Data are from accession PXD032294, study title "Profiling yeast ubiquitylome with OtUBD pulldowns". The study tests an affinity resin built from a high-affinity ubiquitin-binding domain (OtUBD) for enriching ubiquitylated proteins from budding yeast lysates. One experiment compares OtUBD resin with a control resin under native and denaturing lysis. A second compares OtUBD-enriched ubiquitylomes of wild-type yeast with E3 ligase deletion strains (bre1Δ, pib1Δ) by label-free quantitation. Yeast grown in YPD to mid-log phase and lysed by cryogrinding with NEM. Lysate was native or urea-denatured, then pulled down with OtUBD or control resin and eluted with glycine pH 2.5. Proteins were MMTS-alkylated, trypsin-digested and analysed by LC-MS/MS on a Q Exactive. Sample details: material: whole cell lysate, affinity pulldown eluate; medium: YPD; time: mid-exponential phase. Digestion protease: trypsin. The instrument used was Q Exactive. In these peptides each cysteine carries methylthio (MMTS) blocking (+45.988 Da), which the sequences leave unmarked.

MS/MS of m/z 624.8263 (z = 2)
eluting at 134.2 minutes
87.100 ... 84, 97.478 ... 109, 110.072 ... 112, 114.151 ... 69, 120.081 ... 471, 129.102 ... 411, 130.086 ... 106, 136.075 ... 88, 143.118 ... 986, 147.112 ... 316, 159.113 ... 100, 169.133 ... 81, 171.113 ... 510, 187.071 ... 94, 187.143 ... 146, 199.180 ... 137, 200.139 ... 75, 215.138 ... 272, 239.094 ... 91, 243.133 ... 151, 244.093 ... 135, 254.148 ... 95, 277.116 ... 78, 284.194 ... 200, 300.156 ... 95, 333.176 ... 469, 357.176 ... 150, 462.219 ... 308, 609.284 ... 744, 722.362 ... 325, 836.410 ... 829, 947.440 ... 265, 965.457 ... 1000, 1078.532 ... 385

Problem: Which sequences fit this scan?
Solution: GLIENIFEGEK, 0.99

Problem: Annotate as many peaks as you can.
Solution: [(120.081, "imm. F"), (129.102, "y1-H2O+"), (130.086, "y1-NH3+"), (143.118, "a2+"), (147.112, "y1+"), (171.113, "b2+"), (187.071, "int(EG)"), (215.138, "int(IE-CO)"), (243.133, "int(IE)"), (244.093, "int(EN)"), (277.116, "int(FE)"), (284.194, "b3+"), (333.176, "y3+"), (357.176, "int(IEN)"), (462.219, "y4+"), (609.284, "y5+"), (722.362, "y6+"), (836.410, "y7+"), (947.440, "y8-H2O+"), (965.457, "y8+"), (1078.532, "y9+")]

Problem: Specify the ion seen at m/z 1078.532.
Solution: m/z 1078.532: y9+, the last 9 residues (IENIFEGEK), charge 1+.

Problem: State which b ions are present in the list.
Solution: b2 and b3.